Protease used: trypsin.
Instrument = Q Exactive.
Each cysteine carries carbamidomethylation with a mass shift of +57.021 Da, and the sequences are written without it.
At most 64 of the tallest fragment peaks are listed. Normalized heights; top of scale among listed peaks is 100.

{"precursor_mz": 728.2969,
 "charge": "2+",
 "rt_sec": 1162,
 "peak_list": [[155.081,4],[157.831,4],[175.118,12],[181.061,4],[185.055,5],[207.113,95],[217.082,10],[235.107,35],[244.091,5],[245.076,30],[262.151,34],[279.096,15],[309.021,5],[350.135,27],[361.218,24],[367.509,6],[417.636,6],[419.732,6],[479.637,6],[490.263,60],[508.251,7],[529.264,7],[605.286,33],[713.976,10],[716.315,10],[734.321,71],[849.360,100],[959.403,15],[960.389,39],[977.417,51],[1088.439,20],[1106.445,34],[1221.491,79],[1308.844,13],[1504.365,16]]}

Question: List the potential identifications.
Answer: AYDEQDEDEVSR
P(correct): 99%

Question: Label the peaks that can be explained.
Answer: 175.118 y1; 207.113 a2; 217.082 internal DE-CO; 235.107 b2; 244.091 internal QD; 245.076 internal DE; 262.151 y2; 279.096 internal YD; 350.135 b3; 361.218 y3; 490.263 y4; 605.286 y5; 716.315 y6-H2O; 734.321 y6; 849.360 y7; 959.403 y8-H2O; 960.389 y8-NH3; 977.417 y8; 1088.439 y9-H2O; 1106.445 y9; 1221.491 y10

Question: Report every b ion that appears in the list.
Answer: b2 and b3.